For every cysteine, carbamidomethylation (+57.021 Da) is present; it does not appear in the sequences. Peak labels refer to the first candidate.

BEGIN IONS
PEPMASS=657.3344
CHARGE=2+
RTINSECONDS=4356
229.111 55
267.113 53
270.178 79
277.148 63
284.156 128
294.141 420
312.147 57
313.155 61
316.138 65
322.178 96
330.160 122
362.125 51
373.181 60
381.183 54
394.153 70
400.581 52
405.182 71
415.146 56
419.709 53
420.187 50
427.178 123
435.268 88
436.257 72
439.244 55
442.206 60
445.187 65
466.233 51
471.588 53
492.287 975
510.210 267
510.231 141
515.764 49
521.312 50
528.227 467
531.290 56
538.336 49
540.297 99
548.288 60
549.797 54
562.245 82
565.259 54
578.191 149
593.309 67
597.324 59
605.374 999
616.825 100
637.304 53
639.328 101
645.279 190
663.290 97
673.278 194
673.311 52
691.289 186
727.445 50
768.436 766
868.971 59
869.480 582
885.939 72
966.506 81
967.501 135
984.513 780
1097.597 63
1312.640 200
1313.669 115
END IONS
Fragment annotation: 435.27 (y3), 492.29 (y4), 605.37 (y5), 768.44 (y6), 869.48 (y7), 984.51 (y8), 1097.60 (y9), 330.16 (b3), 445.19 (b4), 966.51 (y8-H2O), 967.50 (y8-NH3), 540.30 (y9-H2O++), 427.18 (b4-H2O), 528.23 (b5-H2O), 691.29 (b6-H2O), 1313.67 (precursor)
Ranked matches:
- ESIDTYLGLFR (confidence 0.99)
Modified residues: none
Calculated mass: 1312.6663 Da
Mass error: -9.2 ppm
Intensity explained: 57%
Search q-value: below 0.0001
Observed mass: 1312.654 Da
Residues the ladder does not order: E1-S2, L9-R11

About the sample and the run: Enzymatic digestion was performed using trypsin.